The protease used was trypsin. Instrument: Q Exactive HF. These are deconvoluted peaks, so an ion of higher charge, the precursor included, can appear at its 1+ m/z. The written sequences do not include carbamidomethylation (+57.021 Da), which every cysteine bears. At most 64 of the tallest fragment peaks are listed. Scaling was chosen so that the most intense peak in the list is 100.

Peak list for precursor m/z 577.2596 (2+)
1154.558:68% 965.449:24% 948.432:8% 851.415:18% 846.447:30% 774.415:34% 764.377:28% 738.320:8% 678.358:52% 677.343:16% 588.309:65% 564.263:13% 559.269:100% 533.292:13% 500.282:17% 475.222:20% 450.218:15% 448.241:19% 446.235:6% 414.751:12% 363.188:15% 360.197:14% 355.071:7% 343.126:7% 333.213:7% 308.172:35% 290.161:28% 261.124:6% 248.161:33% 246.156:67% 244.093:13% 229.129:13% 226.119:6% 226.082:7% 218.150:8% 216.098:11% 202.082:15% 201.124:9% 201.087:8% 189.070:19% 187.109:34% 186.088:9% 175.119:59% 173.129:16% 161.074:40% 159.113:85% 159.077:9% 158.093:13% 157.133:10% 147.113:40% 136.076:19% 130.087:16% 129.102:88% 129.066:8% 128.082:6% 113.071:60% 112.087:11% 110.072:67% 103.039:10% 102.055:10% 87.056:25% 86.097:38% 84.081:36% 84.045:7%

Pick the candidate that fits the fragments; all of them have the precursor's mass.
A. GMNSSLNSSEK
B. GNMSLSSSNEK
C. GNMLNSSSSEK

GMNSSLNSSEK (A). The counts of b and y ions that match are 9 for A, 4 for B and 5 for C.

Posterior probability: 99%
Peaks accounted for:
* 129.102 = y1-H2O
* 147.113 = y1
* 161.074 = a2
* 86.097 = L/I immonium
* 84.081 = K-NH3 immonium
* 764.377 = y7
* 87.056 = N immonium
* 965.449 = y9
* 189.070 = b2
* 851.415 = y8
* 130.087 = y1-NH3
* 677.343 = y6
* 450.218 = y4
* 363.188 = y3
* 564.263 = y5
* 102.055 = E immonium
* 948.432 = y9-NH3
* 84.045 = E-H2O immonium